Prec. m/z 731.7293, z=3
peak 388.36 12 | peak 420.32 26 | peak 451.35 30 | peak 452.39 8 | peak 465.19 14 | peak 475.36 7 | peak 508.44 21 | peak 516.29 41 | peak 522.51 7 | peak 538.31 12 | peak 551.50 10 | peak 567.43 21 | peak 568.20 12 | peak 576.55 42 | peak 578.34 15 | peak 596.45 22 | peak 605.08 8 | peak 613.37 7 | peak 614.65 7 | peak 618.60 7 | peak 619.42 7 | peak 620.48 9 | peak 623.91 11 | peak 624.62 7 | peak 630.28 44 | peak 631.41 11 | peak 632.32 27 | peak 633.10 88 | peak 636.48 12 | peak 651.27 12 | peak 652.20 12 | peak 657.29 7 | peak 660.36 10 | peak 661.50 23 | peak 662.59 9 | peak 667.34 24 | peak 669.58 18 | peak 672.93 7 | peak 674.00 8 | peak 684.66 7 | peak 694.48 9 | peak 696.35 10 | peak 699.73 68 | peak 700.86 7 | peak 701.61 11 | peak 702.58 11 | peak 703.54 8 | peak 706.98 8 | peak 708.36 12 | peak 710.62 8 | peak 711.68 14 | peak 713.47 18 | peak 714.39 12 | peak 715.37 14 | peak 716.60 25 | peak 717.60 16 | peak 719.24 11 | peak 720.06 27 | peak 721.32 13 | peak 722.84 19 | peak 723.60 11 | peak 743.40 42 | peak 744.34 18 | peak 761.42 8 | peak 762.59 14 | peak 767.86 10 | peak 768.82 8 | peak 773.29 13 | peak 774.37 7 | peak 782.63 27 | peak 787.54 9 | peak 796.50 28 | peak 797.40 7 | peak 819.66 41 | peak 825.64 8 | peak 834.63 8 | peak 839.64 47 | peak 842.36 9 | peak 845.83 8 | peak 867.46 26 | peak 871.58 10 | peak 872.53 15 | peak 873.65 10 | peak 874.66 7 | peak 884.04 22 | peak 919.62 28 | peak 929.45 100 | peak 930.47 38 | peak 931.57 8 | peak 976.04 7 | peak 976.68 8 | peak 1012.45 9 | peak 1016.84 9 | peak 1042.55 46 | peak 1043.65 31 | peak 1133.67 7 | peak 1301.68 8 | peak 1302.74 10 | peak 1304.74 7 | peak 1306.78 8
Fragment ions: 465.19 [y8++]; 516.29 [y4]; 538.31 [b5-H2O]; 576.55 [b7++]; 623.91 [b8-H2O++]; 630.28 [y5]; 631.41 [y5 M+1]; 633.10 [b8++]; 661.50 [b9++]; 743.40 [y6]; 744.34 [y6 M+1]; 782.63 [b11++]; 819.66 [y11++]; 839.64 [b12++]; 872.53 [y7]; 873.65 [y7 M+1]; 884.04 [y12++]; 919.62 [y13++]; 929.45 [y8]; 930.47 [y8 M+1]; 976.04 [y14++]; 1042.55 [y9]; 1043.65 [y9 M+1]; 1133.67 [b7-H2O]; 1304.74 [b9-NH3]
Best match: ELLAEYK[TMTpro]IGELNPEDR
Match probability: 0.99
Theoretical neutral mass: 2192.1650 Da | Error: +0.5 ppm | Explained intensity: 44% | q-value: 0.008 | Protein's organism: Rattus norvegicus

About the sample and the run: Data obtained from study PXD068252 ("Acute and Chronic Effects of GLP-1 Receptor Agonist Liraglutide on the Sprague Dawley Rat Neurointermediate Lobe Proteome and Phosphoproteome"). Species: Rattus norvegicus. The sample: material: neurointermediate lobe of pituitary; strain: Sprague Dawley; fraction: 12. The peptides come from proteins digested with trypsin. Recorded with CID fragmentation (instrument: Orbitrap Fusion Lumos). Fragment tolerance: 0.5 m/z.